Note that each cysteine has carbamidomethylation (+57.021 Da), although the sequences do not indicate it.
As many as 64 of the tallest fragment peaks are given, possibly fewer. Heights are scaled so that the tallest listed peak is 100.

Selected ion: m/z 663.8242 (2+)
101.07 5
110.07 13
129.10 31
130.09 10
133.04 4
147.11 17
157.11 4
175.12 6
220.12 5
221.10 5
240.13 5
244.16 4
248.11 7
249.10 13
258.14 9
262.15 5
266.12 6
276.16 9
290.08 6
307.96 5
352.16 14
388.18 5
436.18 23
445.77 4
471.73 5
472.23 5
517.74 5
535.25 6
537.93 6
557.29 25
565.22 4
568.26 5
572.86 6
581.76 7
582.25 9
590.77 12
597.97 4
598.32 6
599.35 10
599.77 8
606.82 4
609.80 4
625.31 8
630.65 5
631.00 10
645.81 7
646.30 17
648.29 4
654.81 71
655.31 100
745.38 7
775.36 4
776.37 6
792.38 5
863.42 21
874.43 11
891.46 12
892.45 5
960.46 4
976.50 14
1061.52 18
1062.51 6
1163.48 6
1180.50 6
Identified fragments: 101.07 (a(1)); 110.07 (H immonium); 129.10 (y(1)-H2O); 130.09 (y(1)-NH3); 133.04 (C(cam) immonium); 147.11 (y(1)); 248.11 (b(2)-H2O); 249.10 (b(2)-NH3); 258.14 (y(2)-H2O); 266.12 (b(2)); 276.16 (y(2)); 290.08 (internal CE); 388.18 (b(6)-NH3^2+); 436.18 (y(3)); 517.74 (b(8)-NH3^2+); 535.25 (y(4)); 565.22 (b(4)-NH3); 581.76 (b(9)-H2O^2+); 582.25 (b(4)); 590.77 (b(9)^2+); 599.77 (y(9)^2+); 654.81 (p-H2O^2+); 655.31 (p-NH3^2+); 745.38 (y(6)); 775.36 (b(6)-NH3); 792.38 (b(6)); 874.43 (b(7)-NH3); 891.46 (b(7)); 892.45 (b(7) isotope); 1061.52 (y(8)); 1062.51 (y(8) isotope); 1163.48 (b(9)-NH3); 1180.50 (b(9))
Proposed peptide: QHCRPLVCEK (confidence 99%)
PTMs: only the fixed ones; Elemental formula: C54H91N19O16S2; Calculated monoisotopic mass: 1325.6333 Da; Source protein: Nucleolar protein 14 (Nop14, Q8R3N1); Protein's organism: Mus musculus; Residues whose order the peaks leave open: C3-R4, P5-L6

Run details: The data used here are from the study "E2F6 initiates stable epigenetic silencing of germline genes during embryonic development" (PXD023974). Sample origin: Mus musculus. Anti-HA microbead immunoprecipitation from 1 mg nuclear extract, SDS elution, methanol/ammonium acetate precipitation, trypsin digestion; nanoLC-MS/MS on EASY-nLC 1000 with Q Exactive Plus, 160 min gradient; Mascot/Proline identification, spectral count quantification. The instrument used was Q Exactive Plus.